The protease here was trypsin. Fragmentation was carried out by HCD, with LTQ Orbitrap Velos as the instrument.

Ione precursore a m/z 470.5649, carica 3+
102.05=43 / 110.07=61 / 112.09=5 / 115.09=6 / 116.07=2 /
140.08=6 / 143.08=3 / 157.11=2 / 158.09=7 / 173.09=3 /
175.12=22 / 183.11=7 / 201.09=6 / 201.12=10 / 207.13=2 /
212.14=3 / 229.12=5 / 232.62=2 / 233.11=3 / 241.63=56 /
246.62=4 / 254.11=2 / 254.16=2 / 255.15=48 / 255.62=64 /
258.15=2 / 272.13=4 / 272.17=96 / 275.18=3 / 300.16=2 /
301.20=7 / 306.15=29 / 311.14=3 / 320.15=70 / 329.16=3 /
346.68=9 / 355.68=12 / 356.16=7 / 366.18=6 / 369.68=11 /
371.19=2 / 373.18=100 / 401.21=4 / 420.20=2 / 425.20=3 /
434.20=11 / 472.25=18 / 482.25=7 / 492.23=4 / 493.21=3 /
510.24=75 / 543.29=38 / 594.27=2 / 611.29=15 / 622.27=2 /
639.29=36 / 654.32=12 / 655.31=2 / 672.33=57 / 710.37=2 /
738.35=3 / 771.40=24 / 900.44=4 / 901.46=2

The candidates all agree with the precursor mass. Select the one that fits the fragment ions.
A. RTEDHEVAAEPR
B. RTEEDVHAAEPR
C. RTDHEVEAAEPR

Option: C; peptide: RTDHEVEAAEPR.

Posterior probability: 99%
Peak annotations:
373.18 → b3
272.17 → y2
510.24 → b4
320.15 → b5++
255.62 → b4++
110.07 → H immonium
672.33 → y6
255.15 → y2-NH3
102.05 → E immonium
543.29 → y5
639.29 → b5
771.40 → y7
175.12 → y1
472.25 → y4
611.29 → a5
654.32 → y6-H2O
434.20 → b7++
369.68 → b6++
201.12 → internal EV-CO
356.16 → b3-NH3
158.09 → y1-NH3
482.25 → a4
201.09 → internal EA
115.09 → internal AA-CO
366.18 → internal HEV
112.09 → R-NH3 immonium
229.12 → internal EV
492.23 → b4-H2O
246.62 → b4-H2O++
900.44 → y8
272.13 → internal EAA
401.21 → y3
143.08 → internal AA
738.35 → b6
425.20 → b7-H2O++
173.09 → internal EA-CO
311.14 → b5-H2O++
371.19 → internal VEAA
300.16 → internal VEA
258.15 → b2
157.11 → y1-H2O
254.11 → internal EAA-H2O
655.31 → y6-NH3
254.16 → y2-H2O